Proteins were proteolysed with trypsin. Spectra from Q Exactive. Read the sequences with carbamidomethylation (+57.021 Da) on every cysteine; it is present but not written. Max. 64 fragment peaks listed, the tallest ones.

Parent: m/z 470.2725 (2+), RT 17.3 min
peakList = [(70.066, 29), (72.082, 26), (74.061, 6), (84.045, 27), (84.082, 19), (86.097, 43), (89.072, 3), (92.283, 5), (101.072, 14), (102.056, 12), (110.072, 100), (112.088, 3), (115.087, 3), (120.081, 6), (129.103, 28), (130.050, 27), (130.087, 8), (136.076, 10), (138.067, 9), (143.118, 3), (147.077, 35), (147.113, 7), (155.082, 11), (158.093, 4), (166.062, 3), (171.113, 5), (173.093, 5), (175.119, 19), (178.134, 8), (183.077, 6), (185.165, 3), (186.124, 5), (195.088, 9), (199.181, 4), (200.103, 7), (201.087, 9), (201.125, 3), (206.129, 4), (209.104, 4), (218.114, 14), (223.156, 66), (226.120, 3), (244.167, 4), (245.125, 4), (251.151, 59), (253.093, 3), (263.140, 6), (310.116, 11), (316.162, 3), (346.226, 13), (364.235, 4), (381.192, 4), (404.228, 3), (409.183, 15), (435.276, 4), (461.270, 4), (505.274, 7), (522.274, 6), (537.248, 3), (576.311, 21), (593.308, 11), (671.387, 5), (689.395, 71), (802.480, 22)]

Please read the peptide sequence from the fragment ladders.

For the precursor at m/z 470.2725 in charge state 2+, the neutral mass is 938.530 Da.

y-ion series, C-terminus onward, starting at 19.018 (water plus a proton):
y1 175.119: +156.101 = R
y? 404.228: +229.109 = perhaps Q + T (order unknown)
y? 505.274: +101.046 = T
y? 576.311: +71.037 = A
y? 689.395: +113.084 = L/I
y? 802.480: +113.085 = L/I
MH+ exceeds the last y ion by 137.06, corresponding to H

b series, read from the N-terminus, starting from a proton (1.007):
b2 251.151: +250.144 = perhaps H + L/I (order unknown)
b3 364.235: +113.084 = L/I
b4 435.276: +71.041 = A

So far the sequence reads HLLAT[gap 229.109]R, with masses in place of the unread parts. Each L may be isoleucine.

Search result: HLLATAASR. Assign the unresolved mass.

The gap of 229.109 is AAS, calculated 229.106.
The whole peptide comes to 938.530 Da, against 938.530 measured.

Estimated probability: 99%
Assignments: 74.061 imm(T), 86.097 imm(L/I), 110.072 imm(H), 112.088 imm(R-NH3), 155.082 int AT-H2O, 158.093 y1-NH3+, 173.093 int AT, 175.119 y1+, 223.156 a2+, 245.125 y2-NH3+, 251.151 b2+, 316.162 y3-NH3+, 346.226 b3-H2O+, 364.235 b3+, 404.228 y4+, 435.276 b4+, 461.270 precursor-H2O++, 505.274 y5+, 576.311 y6+, 671.387 y7-H2O+, 689.395 y7+, 802.480 y8+